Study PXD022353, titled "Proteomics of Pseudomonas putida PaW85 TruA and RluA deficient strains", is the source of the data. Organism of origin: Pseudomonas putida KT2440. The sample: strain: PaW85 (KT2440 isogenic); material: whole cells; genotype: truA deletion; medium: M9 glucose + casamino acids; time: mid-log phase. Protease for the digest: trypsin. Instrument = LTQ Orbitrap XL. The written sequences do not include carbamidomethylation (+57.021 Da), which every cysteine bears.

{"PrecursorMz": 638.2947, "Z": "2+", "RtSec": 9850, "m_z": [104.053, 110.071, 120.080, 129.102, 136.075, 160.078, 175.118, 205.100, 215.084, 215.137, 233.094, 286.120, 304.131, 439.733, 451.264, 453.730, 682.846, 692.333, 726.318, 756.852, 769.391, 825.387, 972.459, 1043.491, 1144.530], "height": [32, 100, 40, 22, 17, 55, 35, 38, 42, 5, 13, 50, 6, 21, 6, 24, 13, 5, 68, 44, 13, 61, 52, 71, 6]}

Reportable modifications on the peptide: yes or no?
Negative.

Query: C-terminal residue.
Arginine, symbol R.

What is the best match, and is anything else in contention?
1. MTAFVCDYLR 99%

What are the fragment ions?
immonium M at 104.053, immonium F at 120.080, immonium Y at 136.075, y1 at 175.118, a2 at 205.100, b2-H2O at 215.084, b2 at 233.094, b3-H2O at 286.120, b3 at 304.131, y3 at 451.264, y5 at 726.318, y6 at 825.387, y7 at 972.459, y8 at 1043.491, y9 at 1144.530

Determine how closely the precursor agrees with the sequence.
Using the theoretical m/z of 638.2967, one obtains an error of -3.1 ppm.

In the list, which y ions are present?
y1, y3, y5, y6, y7, y8 and y9.

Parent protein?
Flagellar motor rotation protein (motA, Q88DC2), residues 121 to 130.